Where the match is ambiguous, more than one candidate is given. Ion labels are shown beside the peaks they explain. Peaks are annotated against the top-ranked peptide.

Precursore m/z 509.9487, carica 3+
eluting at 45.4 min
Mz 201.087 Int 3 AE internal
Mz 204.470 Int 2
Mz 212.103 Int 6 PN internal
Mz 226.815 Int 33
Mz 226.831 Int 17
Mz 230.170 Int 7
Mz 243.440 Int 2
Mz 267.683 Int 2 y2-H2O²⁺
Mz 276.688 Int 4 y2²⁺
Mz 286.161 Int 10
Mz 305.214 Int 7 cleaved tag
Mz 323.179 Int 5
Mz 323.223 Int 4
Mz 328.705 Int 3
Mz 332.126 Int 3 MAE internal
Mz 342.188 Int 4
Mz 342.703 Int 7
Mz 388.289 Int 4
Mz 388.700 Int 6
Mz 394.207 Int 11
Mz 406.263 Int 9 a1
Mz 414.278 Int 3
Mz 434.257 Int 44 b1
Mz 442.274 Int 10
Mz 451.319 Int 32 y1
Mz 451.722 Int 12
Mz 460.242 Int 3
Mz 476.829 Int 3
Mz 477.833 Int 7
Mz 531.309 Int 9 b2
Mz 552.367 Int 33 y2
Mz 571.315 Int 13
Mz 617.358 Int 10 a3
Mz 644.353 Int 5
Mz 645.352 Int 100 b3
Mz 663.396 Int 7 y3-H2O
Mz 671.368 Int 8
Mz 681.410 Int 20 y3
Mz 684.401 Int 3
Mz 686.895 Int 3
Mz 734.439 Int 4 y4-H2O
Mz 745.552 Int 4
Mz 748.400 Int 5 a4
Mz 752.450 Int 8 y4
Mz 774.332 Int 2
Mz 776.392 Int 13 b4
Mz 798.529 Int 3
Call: (+304.21)-EPNMAETK(+304.21)
Conf.: firm
Molecular formula: C53[13C]14H112N12[15N]4O21S; Calculated mass: 1526.8260 Da; Explained intensity: 62%; Backbone bonds with an ion: 7 of 7; Precursor neutral mass: 1526.824 Da

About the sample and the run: Proteins were proteolysed with trypsin. These spectra were measured on Orbitrap Fusion Lumos.